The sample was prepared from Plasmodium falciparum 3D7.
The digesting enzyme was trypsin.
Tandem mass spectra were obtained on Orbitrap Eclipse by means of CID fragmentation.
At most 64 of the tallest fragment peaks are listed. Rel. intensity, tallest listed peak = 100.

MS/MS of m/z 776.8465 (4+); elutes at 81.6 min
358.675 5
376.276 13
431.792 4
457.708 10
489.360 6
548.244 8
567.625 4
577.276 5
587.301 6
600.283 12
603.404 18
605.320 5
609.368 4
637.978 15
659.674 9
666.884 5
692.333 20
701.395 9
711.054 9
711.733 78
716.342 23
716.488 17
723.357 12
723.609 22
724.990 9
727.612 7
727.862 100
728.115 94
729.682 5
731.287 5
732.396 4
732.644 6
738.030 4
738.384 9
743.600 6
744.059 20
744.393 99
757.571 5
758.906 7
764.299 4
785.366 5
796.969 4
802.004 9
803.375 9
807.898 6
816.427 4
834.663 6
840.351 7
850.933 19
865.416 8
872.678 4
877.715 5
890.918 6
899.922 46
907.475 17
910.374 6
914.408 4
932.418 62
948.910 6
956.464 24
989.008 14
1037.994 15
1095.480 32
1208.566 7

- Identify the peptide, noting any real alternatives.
  [+229.1629]-DQNESEYLS[+79.9663]DDS[+79.9663]DQHHVLNLK[+229.1629]
Assignment confidence: secure
Also possible: none

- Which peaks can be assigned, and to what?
  376.276: y1
489.360: y2
603.404: y3
716.488: y4
609.368: y8++
666.884: y9++
807.898: y11++
865.416: y12++
577.276: y12+++
948.910: y13++
724.990: y15+++
587.301: b3
716.342: b4
803.375: b5
932.418: b6
1095.480: b7
1208.566: b8
796.969: b17+++
834.663: b18+++
872.678: b19+++
910.374: b20+++
701.395: y10-H3PO4++
758.906: y11-H3PO4++
816.427: y12-H3PO4++
899.922: y13-H3PO4++
956.464: y14-H3PO4++
1037.994: y15-H3PO4++
785.366: b5-H2O
914.408: b6-H2O

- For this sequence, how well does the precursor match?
  The error is -0.3 ppm relative to the theoretical m/z of 776.8467.